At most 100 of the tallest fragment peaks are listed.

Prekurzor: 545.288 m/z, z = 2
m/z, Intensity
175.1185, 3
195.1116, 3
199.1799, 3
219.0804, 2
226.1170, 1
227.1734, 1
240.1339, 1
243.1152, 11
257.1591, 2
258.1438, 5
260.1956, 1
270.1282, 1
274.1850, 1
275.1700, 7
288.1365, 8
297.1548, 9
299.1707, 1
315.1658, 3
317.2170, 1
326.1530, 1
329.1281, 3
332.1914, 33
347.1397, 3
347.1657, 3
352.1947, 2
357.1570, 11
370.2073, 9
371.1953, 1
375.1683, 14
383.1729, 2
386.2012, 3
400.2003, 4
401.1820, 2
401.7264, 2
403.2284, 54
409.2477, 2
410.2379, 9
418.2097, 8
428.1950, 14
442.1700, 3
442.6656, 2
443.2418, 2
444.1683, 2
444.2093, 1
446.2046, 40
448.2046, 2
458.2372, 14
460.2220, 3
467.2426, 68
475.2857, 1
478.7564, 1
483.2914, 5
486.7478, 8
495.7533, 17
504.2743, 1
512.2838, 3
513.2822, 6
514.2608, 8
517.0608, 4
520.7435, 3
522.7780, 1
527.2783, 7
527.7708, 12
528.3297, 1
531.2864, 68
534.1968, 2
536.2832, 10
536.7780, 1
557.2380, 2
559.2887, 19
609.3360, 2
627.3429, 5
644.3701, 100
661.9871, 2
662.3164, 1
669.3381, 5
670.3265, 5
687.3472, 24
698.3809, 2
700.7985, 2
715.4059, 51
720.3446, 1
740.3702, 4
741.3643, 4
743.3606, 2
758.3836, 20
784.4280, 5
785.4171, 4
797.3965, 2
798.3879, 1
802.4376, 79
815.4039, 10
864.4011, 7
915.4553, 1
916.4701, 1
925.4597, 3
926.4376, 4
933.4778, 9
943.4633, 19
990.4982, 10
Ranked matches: {"VGMSALQAGQK": "99%"}
Mods: none | Explained intensity: 84% | Backbone bonds with an ion: 10 of 10 | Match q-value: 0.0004 | Measured neutral mass: 1088.561 Da
Peak annotations:
internal-MS: 219.08
y2-H2O: 257.16
y2-NH3: 258.14
b3-H2O: 270.13
y2: 275.17
b3: 288.14
y3-NH3: 315.17
y3: 332.19
internal-GMSA: 347.14
b4-H2O: 357.16
internal-LQAG: 370.21
b4: 375.17
y4-NH3: 386.20
y8^2+: 401.73
y4: 403.23
a5: 418.21
b5-H2O: 428.20
b5: 446.20
y9-H2O^2+: 458.24
y9^2+: 467.24
y10-H2O^2+: 486.75
y10^2+: 495.75
y5-NH3: 514.26
y5: 531.29
precursor-H2O^2+: 536.28
precursor-NH3^2+: 536.78
b6: 559.29
y6-NH3: 627.34
y6: 644.37
b7-H2O: 669.34
b7-NH3: 670.33
b7: 687.35
y7-NH3: 698.38
y7: 715.41
b8-H2O: 740.37
b8-NH3: 741.36
b8: 758.38
y8-H2O: 784.43
y8-NH3: 785.42
b9-H2O: 797.40
y8: 802.44
b9: 815.40
b10-H2O: 925.46
b10-NH3: 926.44
y9: 933.48
b10: 943.46
y10: 990.50

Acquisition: Digestion: trypsin. Spectra were acquired by CID fragmentation; the instrument was LTQ Orbitrap Velos.